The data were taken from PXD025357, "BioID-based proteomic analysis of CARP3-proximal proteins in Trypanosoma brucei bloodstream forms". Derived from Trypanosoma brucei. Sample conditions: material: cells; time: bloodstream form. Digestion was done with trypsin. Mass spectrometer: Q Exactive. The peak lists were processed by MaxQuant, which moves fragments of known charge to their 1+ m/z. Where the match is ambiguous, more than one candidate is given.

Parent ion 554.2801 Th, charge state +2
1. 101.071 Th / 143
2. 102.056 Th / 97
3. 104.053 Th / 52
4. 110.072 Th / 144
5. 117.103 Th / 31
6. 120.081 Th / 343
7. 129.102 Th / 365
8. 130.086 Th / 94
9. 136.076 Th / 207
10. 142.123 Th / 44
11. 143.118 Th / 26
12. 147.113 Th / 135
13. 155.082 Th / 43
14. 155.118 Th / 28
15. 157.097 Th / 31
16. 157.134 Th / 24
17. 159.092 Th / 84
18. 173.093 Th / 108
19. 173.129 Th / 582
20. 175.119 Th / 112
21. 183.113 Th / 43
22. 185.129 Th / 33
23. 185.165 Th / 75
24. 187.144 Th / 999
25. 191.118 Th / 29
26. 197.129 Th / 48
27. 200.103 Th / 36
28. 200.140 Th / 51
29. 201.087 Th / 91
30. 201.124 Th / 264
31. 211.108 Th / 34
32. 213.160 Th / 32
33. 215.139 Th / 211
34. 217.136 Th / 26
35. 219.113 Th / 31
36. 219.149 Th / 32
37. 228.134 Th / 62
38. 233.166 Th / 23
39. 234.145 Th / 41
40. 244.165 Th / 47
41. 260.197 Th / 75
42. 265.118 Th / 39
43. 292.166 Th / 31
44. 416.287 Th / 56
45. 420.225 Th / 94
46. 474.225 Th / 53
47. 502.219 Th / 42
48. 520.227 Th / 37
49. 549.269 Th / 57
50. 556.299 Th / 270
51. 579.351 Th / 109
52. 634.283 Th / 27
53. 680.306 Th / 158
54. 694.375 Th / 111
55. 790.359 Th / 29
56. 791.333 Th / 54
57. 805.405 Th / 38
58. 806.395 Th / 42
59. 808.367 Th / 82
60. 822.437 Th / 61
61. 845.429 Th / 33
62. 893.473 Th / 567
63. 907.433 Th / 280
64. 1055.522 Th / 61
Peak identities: 173.129 -> a(2); 129.102 -> y(1)-H2O; 907.433 -> y(7); 201.124 -> b(2); 680.306 -> y(5); 101.071 -> Imm-Q; 147.113 -> y(1); 102.056 -> Imm-E; 420.225 -> y(3); 130.086 -> y(1)-NH3; 159.092 -> Imm-W; 808.367 -> y(6); 549.269 -> y(4); 791.333 -> y(6)-NH3; 104.053 -> Imm-M; 183.113 -> b(2)-H2O; 234.145 -> y(2); 790.359 -> y(6)-H2O
Shortlist:
#1 TVVQMEWSK | 0.99
Modified residues: none
Mass error: +2.4 ppm
Matched intensity: 36%
Bonds covered: 7 of 8
Protein: Dynein heavy chain, putative (Tb11.02.0760, Q386I6)
Protein positions: 540-548